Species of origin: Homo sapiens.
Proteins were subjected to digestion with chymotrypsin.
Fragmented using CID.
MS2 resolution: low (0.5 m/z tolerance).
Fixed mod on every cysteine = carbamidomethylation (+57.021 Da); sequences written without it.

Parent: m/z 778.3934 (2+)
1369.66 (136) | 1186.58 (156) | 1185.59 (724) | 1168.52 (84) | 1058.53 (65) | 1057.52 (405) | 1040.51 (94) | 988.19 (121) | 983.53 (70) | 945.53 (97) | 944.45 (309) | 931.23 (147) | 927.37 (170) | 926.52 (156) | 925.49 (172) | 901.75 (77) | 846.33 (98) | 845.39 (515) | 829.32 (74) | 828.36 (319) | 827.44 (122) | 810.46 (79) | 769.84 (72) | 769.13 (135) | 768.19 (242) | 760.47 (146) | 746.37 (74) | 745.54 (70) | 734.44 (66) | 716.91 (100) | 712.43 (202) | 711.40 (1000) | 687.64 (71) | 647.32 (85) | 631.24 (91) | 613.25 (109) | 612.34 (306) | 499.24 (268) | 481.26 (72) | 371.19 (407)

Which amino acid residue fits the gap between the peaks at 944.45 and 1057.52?
Observed 113.07, residue mass 113.08, matched to leucine or isoleucine (L/I).

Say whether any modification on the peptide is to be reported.
None to report.

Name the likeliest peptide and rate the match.
LNSNAMDVVLQPSPA
Confidence: secure

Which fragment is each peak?
m/z 371.19: y4
m/z 481.26: y5-H2O
m/z 499.24: y5
m/z 612.34: y6
m/z 631.24: b6
m/z 711.40: y7
m/z 712.43: y7 13C
m/z 746.37: b7
m/z 810.46: y8
m/z 827.44: b8-H2O
m/z 828.36: b8-NH3
m/z 829.32: b8-NH3 13C
m/z 845.39: b8
m/z 846.33: b8 13C
m/z 925.49: y9
m/z 927.37: b9-NH3
m/z 944.45: b9
m/z 945.53: b9 13C
m/z 1040.51: b10-NH3
m/z 1057.52: b10
m/z 1058.53: b10 13C
m/z 1168.52: b11-NH3
m/z 1185.59: b11
m/z 1186.58: b11 13C
m/z 1369.66: b13

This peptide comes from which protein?
Lysosomal alpha-glucosidase (GAA, P10253), residues 313 to 327.